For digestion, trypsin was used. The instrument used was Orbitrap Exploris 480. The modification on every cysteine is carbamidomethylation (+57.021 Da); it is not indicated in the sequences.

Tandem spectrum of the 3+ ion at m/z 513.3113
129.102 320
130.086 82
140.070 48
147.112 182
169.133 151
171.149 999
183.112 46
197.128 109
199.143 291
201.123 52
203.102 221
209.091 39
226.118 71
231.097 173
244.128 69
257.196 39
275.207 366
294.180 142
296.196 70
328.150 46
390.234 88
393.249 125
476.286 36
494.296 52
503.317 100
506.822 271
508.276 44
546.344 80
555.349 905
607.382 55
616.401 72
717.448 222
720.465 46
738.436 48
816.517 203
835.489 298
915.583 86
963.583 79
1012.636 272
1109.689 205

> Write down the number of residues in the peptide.
A total of 14 residues.

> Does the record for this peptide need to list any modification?
No reportable modification.

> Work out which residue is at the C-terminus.
K (lysine).

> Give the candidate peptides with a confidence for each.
{"VVTEPPVVTLLDKK": "99%"}

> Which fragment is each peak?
{"y1": 147.112, "y2": 275.207, "y3": 390.234, "y4": 503.317, "y5": 616.401, "y6": 717.448, "y7": 816.517, "y8": 915.583, "y9": 1012.636, "y9(2+)": 506.822, "y10": 1109.689, "y10(2+)": 555.349, "b2": 199.143, "y1-H2O": 129.102, "y1-NH3": 130.086, "y2-H2O": 257.196, "y10-H2O(2+)": 546.344, "b5-H2O": 508.276, "a2": 171.149, "internal PV-CO": 169.133, "internal VT-H2O": 183.112, "internal PV": 197.128, "internal VT": 201.123, "internal TE-CO": 203.102, "internal TE": 231.097, "internal DK": 244.128, "internal PPV": 294.180, "internal PVV": 296.196, "internal TEP": 328.150, "internal PPVV": 393.249, "internal PPVVT": 494.296, "internal PPVVTL": 607.382}

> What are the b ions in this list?
b2.

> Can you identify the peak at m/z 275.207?
The ion observed at m/z 275.207 is y2. It represents the last 2 residues (KK), charge 1+.

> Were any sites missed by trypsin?
The count is 1, after K13.